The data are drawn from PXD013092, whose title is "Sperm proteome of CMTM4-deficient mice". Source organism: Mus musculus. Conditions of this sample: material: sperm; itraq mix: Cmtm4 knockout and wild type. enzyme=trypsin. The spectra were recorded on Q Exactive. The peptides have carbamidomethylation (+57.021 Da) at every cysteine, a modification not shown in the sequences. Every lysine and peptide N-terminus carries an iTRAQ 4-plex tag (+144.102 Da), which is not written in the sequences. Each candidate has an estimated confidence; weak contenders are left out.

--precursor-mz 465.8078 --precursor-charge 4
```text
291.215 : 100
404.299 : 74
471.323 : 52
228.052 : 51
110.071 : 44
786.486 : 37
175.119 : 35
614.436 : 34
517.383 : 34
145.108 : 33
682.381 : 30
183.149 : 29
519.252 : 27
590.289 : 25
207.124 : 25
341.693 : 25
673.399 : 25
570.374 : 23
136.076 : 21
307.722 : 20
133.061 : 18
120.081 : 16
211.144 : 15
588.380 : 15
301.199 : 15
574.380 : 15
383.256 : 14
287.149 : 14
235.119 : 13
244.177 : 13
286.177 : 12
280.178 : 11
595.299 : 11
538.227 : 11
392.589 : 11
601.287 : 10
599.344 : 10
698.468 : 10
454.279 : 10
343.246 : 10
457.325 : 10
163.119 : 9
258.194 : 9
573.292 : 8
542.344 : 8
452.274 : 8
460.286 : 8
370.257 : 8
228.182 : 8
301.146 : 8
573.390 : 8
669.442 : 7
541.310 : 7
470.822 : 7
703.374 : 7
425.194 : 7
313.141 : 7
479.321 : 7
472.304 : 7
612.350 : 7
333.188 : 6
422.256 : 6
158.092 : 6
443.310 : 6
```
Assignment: VVQVVKPHAPLIK
Posterior probability: 0.99
Mods: only the fixed ones | Molecular formula: C80[13C]9H154N21[15N]3O18 | Calculated mass: 1859.2086 Da | Bond coverage: 10 of 12 | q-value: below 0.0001 | Measured neutral mass: 1859.202 Da
Identified fragments: 110.071 = immonium H, 145.108 = tag ion, 244.177 = b1, 291.215 = y1, 307.722 = y4++, 343.246 = b2, 392.589 = b8+++, 404.299 = y2, 443.310 = a3, 454.279 = b3-NH3, 471.323 = b6++, 517.383 = y3, 570.374 = b4, 588.380 = b8++, 614.436 = y4, 669.442 = b5